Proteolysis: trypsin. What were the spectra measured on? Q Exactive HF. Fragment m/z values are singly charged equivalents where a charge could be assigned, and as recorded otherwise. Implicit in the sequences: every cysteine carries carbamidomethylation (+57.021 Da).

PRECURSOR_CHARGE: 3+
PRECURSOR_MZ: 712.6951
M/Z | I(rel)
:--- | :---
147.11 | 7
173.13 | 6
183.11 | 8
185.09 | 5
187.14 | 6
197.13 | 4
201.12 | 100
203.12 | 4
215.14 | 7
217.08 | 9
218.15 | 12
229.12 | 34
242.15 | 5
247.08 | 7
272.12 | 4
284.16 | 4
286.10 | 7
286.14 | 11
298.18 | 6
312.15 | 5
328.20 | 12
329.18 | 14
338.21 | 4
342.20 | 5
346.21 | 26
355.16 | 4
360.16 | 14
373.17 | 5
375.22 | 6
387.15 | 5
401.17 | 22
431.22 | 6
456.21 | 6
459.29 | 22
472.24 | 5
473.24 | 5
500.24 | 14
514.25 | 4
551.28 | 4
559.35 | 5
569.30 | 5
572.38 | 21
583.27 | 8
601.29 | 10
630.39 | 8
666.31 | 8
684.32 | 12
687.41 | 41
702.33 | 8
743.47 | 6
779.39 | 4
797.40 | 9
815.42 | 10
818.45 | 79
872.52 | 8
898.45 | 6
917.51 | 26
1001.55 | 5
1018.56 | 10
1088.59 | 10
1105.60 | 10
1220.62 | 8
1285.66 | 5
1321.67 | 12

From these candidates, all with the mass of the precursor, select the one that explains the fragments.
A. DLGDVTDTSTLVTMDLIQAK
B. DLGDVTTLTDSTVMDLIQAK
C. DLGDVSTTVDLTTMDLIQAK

The answer is B, DLGDVTTLTDSTVMDLIQAK. b and y ions matched to peaks: 13 for A, 19 for B and 11 for C.

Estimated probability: 99%
Peaks accounted for: 147.11: y1, 187.14: int. TL-28, 197.13: int. TL-18, 201.12: a2, 215.14: int. TL, 217.08: int. TD, 218.15: y2, 229.12: b2, 242.15: int. IQ, 247.08: int. MD, 272.12: int. GDV, 286.14: b3, 328.20: y3-18, 329.18: y3-17, 342.20: int. DLI, 346.21: y3, 360.16: int. MDL, 373.17: a4, 401.17: b4, 431.22: int. TLTD, 459.29: y4, 472.24: a5, 473.24: int. MDLI, 500.24: b5, 572.38: y5, 583.27: b6-18, 601.29: b6, 684.32: b7-18, 687.41: y6, 702.33: b7, 797.40: b8-18, 815.42: b8, 818.45: y7, 898.45: b9-18, 917.51: y8, 1018.56: y9, 1105.60: y10, 1220.62: y11, 1321.67: y12